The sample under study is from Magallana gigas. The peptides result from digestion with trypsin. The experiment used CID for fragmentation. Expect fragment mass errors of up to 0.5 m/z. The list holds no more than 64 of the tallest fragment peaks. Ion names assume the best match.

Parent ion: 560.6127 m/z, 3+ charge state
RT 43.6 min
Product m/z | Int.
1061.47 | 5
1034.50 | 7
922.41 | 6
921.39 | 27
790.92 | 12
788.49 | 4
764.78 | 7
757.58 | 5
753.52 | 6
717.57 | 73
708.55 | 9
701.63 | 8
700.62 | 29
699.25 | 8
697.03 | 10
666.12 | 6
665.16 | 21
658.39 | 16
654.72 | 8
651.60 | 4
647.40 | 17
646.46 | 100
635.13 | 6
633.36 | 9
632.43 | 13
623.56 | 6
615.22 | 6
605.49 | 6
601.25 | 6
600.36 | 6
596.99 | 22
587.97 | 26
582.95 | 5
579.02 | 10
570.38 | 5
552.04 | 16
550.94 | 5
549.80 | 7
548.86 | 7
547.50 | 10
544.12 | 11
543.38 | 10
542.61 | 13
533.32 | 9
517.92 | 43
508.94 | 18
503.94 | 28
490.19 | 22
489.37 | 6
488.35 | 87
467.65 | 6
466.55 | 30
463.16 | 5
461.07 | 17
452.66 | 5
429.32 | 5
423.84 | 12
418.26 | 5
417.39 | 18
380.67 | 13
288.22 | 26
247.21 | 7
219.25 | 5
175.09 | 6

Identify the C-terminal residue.
That is arginine (R).

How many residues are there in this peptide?
Number of residues: 16.

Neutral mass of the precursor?
The m/z less the proton mass (1.00728), all multiplied by 3, is 1678.816 Da.

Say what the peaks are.
y(1) +R 175.09
y(2) +L 288.22
y(3) +E 417.39
y(4) +A 488.35
y(6) +SA 646.46
y(9)++ +GDI 466.55
y(14)++ 717.57
y(15)++ +F 790.92
b(2) +VF 247.21
b(4) +DK 490.19
b(5) +D 605.49
b(9) 921.39
b(9)++ 461.07
b(10) +I 1034.50
b(10)++ 517.92
b(12)++ +SA 596.99
b(13)++ +A 632.43
b(14)++ +E 697.03
b(15)++ +L 753.52
y(14)-H2O++ 708.55
b(8)-H2O 788.49
b(10)-H2O++ 508.94
b(12)-H2O++ 587.97
a(2) 219.25
y(3) isotope 418.26
y(4) isotope 489.37
y(6) isotope 647.40
b(9) isotope 922.41

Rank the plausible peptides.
{"VFDKDGSGDISAAELR": "99%"}

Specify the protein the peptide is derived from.
Calmodulin (CGI_10011293, K1PRH3), residues 391 to 406 (not unique: other genes encoding it, 3).

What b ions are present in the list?
b2, b4, b5, b9, b10, b12, b13, b14 and b15.